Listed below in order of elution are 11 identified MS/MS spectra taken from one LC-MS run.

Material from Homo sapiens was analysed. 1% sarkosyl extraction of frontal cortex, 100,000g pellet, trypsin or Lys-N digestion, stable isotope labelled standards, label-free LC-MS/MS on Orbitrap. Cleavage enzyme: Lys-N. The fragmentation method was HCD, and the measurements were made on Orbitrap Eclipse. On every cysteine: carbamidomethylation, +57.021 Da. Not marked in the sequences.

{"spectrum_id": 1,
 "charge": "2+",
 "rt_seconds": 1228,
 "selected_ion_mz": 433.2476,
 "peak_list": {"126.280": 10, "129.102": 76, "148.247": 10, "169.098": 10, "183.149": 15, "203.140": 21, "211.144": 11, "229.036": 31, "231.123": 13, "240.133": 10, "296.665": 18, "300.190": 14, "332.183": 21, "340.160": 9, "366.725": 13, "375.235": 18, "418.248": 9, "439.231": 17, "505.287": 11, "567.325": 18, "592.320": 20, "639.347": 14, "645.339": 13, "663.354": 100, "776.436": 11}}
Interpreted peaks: 663.354 is b7, 203.140 is y2, 332.183 is b7^2+, 592.320 is b6, 296.665 is b6^2+, 645.339 is b7-H2O, 776.436 is b8, 240.133 is int PAA
Match: KHASPAALA
Confidence in the match: 90%
Monoisotopic mass: 864.4818 Da
Mass error: -1.3 ppm
Intensity explained: 42%

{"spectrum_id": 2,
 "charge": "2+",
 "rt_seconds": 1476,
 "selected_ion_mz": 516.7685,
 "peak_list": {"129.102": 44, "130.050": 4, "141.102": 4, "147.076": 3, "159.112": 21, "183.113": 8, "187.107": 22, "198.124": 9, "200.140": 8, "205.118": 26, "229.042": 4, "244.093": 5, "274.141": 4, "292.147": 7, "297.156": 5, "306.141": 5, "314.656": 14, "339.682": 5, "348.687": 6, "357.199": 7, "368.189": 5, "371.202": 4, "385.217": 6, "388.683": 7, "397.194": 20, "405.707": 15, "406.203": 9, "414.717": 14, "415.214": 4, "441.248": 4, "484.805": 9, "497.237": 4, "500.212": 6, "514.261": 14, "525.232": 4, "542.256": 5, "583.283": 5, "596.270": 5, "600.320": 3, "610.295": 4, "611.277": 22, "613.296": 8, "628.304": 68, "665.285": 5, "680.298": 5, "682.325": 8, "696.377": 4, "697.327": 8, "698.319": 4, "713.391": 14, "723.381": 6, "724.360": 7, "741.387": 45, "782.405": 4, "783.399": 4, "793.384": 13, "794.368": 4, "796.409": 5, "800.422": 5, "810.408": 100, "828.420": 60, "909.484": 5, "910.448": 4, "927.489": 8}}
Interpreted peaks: 810.408 is b8-H2O, 628.304 is b6, 828.420 is b8, 741.387 is b7, 205.118 is y2, 611.277 is b6-NH3, 187.107 is y2-H2O, 405.707 is b8-H2O^2+, 713.391 is a7, 314.656 is b6^2+, 414.717 is b8^2+, 514.261 is b5, 406.203 is b8-NH3^2+, 927.489 is b9, 183.113 is b2-NH3, 200.140 is b2, 724.360 is b7-NH3, 292.147 is y3, 723.381 is b7-H2O, 385.217 is b4, 306.141 is b6-NH3^2+, 800.422 is a8, 244.093 is int EN, 368.189 is b4-NH3, 909.484 is b9-H2O, 610.295 is b6-H2O, 371.202 is b7^2+, 497.237 is b5-NH3, 274.141 is y3-H2O
Match: KAGQENISVS
Confidence in the match: 99%
Monoisotopic mass: 1031.5247 Da
Mass error: -2.2 ppm
Intensity explained: 66%

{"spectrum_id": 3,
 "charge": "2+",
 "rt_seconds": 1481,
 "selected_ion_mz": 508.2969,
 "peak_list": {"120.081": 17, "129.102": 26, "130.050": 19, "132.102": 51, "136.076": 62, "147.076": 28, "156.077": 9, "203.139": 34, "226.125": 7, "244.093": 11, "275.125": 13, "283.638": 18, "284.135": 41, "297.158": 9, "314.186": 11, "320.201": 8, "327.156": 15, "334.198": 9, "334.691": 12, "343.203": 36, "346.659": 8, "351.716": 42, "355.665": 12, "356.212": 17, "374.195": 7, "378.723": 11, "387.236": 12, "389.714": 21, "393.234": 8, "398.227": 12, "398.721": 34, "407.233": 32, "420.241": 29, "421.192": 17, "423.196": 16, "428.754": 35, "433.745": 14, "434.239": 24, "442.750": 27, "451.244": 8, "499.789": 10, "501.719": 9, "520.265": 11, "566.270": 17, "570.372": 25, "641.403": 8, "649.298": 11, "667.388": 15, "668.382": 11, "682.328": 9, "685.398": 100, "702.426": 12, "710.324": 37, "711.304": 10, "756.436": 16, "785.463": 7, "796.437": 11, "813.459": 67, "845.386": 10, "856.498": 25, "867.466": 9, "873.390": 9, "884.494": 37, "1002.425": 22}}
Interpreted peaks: 685.398 is b6, 813.459 is b7, 132.102 is y1, 884.494 is b8, 343.203 is b6^2+, 203.139 is y2, 398.721 is b7-NH3^2+, 407.233 is b7^2+, 442.750 is b8^2+, 856.498 is a8, 570.372 is b5, 434.239 is b8-NH3^2+, 667.388 is b6-H2O, 433.745 is b8-H2O^2+, 334.691 is b6-NH3^2+, 398.227 is b7-H2O^2+, 244.093 is int DQ, 796.437 is b7-NH3, 499.789 is p-NH3^2+, 334.198 is b6-H2O^2+, 867.466 is b8-NH3, 785.463 is a7
Match: KRITADQAL
Confidence in the match: 99%
Monoisotopic mass: 1014.5822 Da
Mass error: -2.9 ppm
Intensity explained: 46%

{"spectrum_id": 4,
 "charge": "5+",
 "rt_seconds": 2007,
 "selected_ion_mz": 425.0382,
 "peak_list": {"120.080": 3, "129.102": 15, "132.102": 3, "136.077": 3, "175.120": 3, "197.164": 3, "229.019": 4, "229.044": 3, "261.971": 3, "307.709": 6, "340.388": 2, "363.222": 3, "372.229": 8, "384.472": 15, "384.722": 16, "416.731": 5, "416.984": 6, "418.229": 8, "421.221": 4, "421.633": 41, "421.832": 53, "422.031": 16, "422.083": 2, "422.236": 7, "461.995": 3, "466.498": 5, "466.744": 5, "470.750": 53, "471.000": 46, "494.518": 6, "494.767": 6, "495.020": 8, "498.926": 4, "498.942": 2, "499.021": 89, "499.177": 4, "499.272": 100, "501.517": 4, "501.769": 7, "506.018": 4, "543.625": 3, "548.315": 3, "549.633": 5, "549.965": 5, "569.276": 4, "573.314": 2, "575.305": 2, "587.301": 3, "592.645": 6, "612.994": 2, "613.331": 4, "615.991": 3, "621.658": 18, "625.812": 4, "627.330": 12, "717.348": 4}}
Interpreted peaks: 499.272 is y8-NH3^2+, 421.832 is p-NH3^5+ 13C, 421.633 is p-NH3^5+, 422.031 is p-NH3^5+ 13C2, 627.330 is y15^3+, 372.229 is y6^2+, 307.709 is y5^2+, 363.222 is y6-H2O^2+, 175.120 is y1, 587.301 is b5
Match: KLSEENRHLRDEGLRLR
Confidence in the match: 90%
Monoisotopic mass: 2120.1563 Da
Mass error: -0.8 ppm
Intensity explained: 37%

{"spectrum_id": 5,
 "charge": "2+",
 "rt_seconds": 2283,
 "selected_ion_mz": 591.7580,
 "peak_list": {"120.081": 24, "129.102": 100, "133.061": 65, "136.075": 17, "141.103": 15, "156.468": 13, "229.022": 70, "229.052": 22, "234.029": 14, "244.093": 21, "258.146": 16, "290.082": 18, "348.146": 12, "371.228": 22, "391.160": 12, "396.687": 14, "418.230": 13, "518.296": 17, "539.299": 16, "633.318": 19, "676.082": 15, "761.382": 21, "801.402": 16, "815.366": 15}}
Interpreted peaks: 133.061 is y1, 120.081 is imm F, 371.228 is b3, 244.093 is y2-H2O, 761.382 is b6, 633.318 is b5, 518.296 is b4, 258.146 is b2, 391.160 is int FDQ
Match: KELFDQCEN
Confidence in the match: 99%
Monoisotopic mass: 1181.5023 Da
Mass error: -0.7 ppm
Intensity explained: 37%

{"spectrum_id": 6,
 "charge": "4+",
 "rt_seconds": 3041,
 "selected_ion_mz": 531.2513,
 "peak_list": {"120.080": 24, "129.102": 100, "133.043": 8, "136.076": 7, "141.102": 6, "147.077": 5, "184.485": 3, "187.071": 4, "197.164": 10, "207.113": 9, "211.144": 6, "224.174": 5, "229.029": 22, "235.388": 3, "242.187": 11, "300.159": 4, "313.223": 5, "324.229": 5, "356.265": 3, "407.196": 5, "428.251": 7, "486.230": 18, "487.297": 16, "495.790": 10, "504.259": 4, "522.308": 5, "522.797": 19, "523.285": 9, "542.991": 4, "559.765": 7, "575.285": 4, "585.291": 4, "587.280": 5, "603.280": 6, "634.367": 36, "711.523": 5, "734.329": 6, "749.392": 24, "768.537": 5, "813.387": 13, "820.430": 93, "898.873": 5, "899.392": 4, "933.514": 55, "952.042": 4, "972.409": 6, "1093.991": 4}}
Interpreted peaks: 120.080 is imm F, 486.230 is y9^2+, 813.387 is y7, 242.187 is b2, 133.043 is imm C(cam), 559.765 is y10^2+, 603.280 is y11^2+, 224.174 is b2-H2O, 407.196 is y7^2+
Match: KLSLCGEESFGTGSDHIRE
Confidence in the match: 90%
Monoisotopic mass: 2120.9797 Da
Mass error: -1.7 ppm
Intensity explained: 16%
Likely interfering peptide: KLADFGLARA, charge 2, m/z 531.31; its peaks: 313.223 is b3, 428.251 is b4, 487.297 is y5, 634.367 is y6, 749.392 is y7, 820.430 is y8, 933.514 is y9

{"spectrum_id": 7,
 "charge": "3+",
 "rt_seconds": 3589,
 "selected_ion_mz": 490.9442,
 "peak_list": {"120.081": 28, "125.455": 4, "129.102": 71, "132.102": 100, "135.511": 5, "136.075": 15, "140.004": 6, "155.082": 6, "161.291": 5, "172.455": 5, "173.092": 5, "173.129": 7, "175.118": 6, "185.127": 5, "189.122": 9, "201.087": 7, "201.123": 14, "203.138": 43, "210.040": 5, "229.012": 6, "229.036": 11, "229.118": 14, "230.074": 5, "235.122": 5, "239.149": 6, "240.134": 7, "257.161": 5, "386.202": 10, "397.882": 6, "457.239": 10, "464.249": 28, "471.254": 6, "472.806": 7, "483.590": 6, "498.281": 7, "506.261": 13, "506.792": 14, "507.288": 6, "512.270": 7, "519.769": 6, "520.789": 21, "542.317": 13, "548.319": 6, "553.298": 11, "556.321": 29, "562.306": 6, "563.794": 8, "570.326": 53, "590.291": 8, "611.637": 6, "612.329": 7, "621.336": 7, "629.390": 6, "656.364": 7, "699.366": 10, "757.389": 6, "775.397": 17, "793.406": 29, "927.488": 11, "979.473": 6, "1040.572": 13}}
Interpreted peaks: 132.102 is y1, 570.326 is b5, 203.138 is y2, 120.081 is b2-H2O^2+, 464.249 is b8^2+, 520.789 is b9^2+, 201.123 is int DL-CO, 229.118 is int DL, 1040.572 is b9, 553.298 is b5-NH3, 927.488 is b8, 457.239 is b4, 386.202 is b3, 240.134 is b2-NH3, 201.087 is int EA, 471.254 is int LKND, 239.149 is b2-H2O, 173.092 is int EA-CO, 257.161 is b2, 185.127 is y2-H2O
Match: KQEALKNDLVEAL
Confidence in the match: 99%
Monoisotopic mass: 1469.8090 Da
Mass error: +1.2 ppm
Intensity explained: 49%

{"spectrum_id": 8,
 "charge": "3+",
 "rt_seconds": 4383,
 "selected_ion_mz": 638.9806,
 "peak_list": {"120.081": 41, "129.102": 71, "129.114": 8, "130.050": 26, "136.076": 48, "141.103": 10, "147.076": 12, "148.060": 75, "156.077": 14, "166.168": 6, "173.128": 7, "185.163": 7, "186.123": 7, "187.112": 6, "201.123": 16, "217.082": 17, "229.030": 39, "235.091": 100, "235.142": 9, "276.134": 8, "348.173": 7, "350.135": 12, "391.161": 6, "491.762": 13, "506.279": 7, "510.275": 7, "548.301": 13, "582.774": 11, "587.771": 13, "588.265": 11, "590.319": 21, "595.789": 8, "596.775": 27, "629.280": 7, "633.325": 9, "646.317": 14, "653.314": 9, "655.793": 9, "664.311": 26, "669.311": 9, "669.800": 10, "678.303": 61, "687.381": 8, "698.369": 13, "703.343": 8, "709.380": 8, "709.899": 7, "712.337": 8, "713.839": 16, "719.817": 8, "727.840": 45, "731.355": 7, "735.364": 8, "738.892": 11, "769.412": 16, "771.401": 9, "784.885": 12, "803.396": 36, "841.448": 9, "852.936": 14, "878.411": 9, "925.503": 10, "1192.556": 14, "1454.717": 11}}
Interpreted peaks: 235.091 is y2, 148.060 is y1, 678.303 is b11^2+, 136.076 is imm Y, 727.840 is b12^2+, 120.081 is imm F, 596.775 is b10^2+, 130.050 is y1-H2O, 217.082 is y2-H2O, 201.123 is int LS, 1192.556 is b10, 587.771 is b10-H2O^2+, 350.135 is int DAY, 588.265 is b10-NH3^2+, 669.800 is b11-NH3^2+, 669.311 is b11-H2O^2+, 878.411 is b7, 276.134 is int FQ, 173.128 is int LS-CO, 731.355 is b6, 186.123 is b2, 348.173 is y3, 391.161 is int FQD
Match: KGQKCEFQDAYVLLSE
Confidence in the match: 99%
Monoisotopic mass: 1913.9193 Da
Mass error: +0.3 ppm
Intensity explained: 51%

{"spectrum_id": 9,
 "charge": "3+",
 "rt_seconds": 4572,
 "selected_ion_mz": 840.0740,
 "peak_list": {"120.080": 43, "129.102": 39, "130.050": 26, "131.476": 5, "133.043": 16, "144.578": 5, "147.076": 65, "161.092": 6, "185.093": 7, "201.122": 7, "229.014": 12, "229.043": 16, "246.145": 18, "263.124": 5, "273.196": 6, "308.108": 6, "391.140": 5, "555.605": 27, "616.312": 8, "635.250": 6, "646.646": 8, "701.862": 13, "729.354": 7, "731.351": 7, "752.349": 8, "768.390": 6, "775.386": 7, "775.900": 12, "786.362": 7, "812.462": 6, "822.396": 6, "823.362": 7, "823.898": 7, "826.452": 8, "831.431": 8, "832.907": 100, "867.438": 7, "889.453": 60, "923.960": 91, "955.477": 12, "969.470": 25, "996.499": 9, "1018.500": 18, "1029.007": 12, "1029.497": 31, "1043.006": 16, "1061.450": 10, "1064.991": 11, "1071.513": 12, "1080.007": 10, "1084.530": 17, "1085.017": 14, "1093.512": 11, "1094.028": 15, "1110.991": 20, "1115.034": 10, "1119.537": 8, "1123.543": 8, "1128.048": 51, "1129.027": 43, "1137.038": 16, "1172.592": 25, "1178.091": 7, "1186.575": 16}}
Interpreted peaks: 832.907 is b15^2+, 147.076 is y1, 889.453 is b16^2+, 1128.048 is b20-H2O^2+, 120.080 is imm F, 130.050 is y1-NH3, 969.470 is b17^2+, 246.145 is y2, 1084.530 is b19-H2O^2+, 1186.575 is b21^2+, 133.043 is imm C(cam), 1043.006 is b18^2+, 1137.038 is b20^2+, 1085.017 is b19-NH3^2+, 701.862 is b13^2+, 1093.512 is b19^2+, 1080.007 is y19-H2O^2+, 775.386 is b14^2+, 823.898 is b15-H2O^2+, 308.108 is int CF
Match: KRGGQALRDAGYEFDICFTSVQ
Confidence in the match: 90%
Monoisotopic mass: 2517.2071 Da
Mass error: -2.7 ppm
Intensity explained: 48%

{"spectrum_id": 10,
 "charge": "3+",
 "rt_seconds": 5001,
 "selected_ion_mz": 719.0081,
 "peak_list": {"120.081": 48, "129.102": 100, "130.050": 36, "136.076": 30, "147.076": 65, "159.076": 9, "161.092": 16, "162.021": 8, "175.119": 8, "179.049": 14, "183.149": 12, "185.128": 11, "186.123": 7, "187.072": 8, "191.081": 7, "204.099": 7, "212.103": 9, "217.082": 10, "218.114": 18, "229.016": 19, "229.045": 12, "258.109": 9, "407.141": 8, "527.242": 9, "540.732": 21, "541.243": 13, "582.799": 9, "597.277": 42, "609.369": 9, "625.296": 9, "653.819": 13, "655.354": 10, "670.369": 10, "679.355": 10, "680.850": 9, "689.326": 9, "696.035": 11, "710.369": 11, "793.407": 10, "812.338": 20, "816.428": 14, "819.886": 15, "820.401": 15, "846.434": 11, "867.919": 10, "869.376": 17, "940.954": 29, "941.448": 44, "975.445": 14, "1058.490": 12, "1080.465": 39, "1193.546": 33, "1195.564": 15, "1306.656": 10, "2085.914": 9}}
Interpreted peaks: 147.076 is y1, 120.081 is imm F, 597.277 is b11^2+, 1080.465 is b10, 130.050 is y1-NH3, 1193.546 is b11, 540.732 is b10^2+, 812.338 is b7, 218.114 is y2, 869.376 is b8, 653.819 is b12^2+, 689.326 is b13^2+
Match: KSFCSMAGPNLIAIGSSESAQ
Confidence in the match: 90%
Monoisotopic mass: 2154.0085 Da
Mass error: -2.8 ppm
Intensity explained: 37%

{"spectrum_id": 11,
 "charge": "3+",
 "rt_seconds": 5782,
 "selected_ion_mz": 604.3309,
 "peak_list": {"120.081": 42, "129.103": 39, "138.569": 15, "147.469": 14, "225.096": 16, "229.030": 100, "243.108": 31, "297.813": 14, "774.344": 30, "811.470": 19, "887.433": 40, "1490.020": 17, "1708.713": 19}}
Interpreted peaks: 120.081 is b2-H2O^2+, 887.433 is b7, 243.108 is y2, 774.344 is b6, 811.470 is y7, 225.096 is y2-H2O
Match: KQLEDCLILQTLLHS
Confidence in the match: 90%
Monoisotopic mass: 1809.9659 Da
Mass error: +2.8 ppm
Intensity explained: 45%